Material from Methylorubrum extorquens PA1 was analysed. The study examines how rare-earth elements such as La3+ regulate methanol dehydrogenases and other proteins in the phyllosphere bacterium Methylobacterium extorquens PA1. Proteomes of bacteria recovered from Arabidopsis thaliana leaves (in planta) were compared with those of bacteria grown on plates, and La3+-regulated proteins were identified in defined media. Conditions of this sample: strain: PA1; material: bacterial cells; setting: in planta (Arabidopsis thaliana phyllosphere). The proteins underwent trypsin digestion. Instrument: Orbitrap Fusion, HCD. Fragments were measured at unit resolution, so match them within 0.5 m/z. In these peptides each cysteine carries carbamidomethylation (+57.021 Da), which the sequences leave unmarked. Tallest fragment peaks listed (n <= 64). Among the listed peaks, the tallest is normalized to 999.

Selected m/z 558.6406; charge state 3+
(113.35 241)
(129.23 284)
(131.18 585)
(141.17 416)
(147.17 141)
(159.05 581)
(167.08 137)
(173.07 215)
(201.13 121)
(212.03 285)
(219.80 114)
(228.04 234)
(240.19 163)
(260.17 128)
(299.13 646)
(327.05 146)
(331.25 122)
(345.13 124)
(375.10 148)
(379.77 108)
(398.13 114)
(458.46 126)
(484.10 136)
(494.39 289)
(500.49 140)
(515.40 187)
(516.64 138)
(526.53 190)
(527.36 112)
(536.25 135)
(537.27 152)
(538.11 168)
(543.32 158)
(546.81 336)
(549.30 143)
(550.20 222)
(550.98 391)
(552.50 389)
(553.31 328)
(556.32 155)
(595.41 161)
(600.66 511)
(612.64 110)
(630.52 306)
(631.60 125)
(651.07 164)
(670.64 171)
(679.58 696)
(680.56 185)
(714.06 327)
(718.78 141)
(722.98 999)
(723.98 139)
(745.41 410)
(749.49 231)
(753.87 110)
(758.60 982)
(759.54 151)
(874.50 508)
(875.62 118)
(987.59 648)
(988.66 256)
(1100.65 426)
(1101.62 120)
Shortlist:
  GTASGTVIIEDVRVEK [0.50]
  GTASGTVLIEDVRVEK [0.50]
Measured neutral mass: 1672.900 Da
Ions assigned under the best match: y1 147.17, y5 630.52, y6 745.41, y7 874.50, y8 987.59, y8^2 494.39, y9 1100.65, y9^2 550.98, y10^2 600.66, y11^2 651.07, y12^2 679.58, y13^2 722.98, y14^2 758.60, b2 159.05, y14-18^2 749.49, b3-18 212.03, b4-18 299.13, b7-18 556.32, a2 131.18, y5 13C 631.60, y7 13C 875.62, y8 13C 988.66, y9 13C 1101.62